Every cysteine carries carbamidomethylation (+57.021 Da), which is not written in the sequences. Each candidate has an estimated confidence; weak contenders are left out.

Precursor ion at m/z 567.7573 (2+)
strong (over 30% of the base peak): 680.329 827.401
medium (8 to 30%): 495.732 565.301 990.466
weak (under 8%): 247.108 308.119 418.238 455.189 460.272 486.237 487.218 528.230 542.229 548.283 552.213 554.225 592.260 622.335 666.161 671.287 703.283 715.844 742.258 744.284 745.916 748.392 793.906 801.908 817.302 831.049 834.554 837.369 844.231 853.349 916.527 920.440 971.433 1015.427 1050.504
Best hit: SGYFDFTAAR
Match confidence: firm
Backbone bonds with an ion: 5 of 9
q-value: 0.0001
Taxon: Periconia digitata
Fragment annotation:
ion	m/z
b3	308.119
y4	418.238
b4	455.189
y8-NH3(2+)	487.218
y8(2+)	495.732
y5-NH3	548.283
b5-H2O	552.213
y5	565.301
y6	680.329
y7	827.401
y8	990.466

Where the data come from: The sample analysed here came from Periconia digitata. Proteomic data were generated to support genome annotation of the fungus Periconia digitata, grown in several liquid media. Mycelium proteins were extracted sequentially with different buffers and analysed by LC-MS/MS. Experimental condition: strain: Y3 (CNCM I-4278); material: mycelium. The proteins were cleaved with trypsin. Mass spectrometer used: timsTOF Pro.